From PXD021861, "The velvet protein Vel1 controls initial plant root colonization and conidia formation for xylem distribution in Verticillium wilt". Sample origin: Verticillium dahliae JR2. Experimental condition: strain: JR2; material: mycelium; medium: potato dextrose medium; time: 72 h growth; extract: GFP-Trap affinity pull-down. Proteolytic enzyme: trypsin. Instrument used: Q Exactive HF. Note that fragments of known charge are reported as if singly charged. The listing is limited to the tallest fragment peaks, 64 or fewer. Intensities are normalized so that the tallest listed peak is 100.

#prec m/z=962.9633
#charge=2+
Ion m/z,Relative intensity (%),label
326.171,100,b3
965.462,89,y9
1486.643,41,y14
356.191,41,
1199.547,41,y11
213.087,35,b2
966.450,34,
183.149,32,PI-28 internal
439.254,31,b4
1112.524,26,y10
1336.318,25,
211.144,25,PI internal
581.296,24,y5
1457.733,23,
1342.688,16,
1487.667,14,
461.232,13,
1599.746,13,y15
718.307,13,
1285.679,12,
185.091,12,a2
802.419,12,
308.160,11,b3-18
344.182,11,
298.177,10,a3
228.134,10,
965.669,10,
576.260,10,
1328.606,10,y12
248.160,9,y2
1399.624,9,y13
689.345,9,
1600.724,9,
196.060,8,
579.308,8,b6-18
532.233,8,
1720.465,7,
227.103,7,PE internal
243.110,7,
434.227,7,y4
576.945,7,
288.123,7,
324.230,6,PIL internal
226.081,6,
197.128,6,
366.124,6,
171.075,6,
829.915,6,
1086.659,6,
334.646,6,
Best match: DPILSAESFPESAFADTK (near certain, 99%)
Modifications: none; Intensity explained: 61%; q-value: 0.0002; Observed mass: 1923.912 Da